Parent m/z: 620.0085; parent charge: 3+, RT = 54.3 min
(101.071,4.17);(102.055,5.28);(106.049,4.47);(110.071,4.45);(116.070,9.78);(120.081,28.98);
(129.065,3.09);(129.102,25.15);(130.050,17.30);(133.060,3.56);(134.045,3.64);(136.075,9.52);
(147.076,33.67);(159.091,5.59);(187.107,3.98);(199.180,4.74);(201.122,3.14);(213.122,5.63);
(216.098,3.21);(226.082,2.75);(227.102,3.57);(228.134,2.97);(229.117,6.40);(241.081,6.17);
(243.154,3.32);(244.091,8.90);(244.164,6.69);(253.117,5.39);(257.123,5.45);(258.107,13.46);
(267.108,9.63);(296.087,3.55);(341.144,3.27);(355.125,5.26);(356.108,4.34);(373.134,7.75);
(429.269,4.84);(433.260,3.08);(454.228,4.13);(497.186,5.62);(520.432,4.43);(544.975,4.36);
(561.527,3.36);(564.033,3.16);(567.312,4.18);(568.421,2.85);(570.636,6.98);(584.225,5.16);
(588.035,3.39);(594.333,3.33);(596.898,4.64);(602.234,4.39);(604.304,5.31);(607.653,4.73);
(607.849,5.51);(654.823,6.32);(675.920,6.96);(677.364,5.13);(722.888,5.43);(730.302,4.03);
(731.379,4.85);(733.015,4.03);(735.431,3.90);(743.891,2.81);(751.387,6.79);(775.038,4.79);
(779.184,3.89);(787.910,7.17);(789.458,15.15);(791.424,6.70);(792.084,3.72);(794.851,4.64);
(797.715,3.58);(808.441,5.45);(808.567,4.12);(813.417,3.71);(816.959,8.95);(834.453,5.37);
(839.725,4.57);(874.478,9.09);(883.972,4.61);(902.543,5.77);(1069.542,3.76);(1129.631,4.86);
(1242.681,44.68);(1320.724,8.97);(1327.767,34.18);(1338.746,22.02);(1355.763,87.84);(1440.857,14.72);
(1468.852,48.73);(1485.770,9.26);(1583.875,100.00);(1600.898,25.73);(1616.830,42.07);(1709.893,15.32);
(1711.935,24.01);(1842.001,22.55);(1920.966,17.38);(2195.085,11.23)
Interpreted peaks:
1583.875,b13
1355.763,b11
1468.852,b12
1242.681,b10
1327.767,a11
147.076,y1
1711.935,b14
1338.746,b11-NH3
130.050,y1-NH3
789.458,b6
1440.857,a12
258.107,y2-NH3
136.075,Imm-Y
244.091,EN internal
373.134,y3-NH3
791.424,y13^2
229.117,DL internal
257.123,y2-H2O
102.055,Imm-E
567.312,PENLL internal
101.071,Imm-Q
454.228,PENL internal
1069.542,y9
227.102,PE internal
341.144,PEN internal
216.098,EN-CO internal
201.122,DL-CO internal
129.065,y1-H2O
228.134,NL internal
226.082,EN-H2O internal
Candidate: IYRDLKPENLLIDQQ
Match confidence: very high
Theoretical neutral mass: 1856.9996 Da; Error: +2.2 ppm; Explained intensity: 52%; Backbone bonds with an ion: 7 of 14; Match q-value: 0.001; Protein match: cAMP-dependent protein kinase catalytic subunit alpha (PRKACA, P00517)

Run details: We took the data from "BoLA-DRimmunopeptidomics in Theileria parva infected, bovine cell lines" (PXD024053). Species sampled: Bos taurus. Immunopeptidomics of Theileria parva-infected bovine lymphocyte cell lines with defined BoLA genotypes, to identify parasite peptides presented by BoLA-I and BoLA-DR as candidate T-cell antigens. These runs hold BoLA-DR (ILA-21) eluted peptides from individual cell lines, split into pooled odd and even HPLC fractions. The workflow contained no protease digestion step.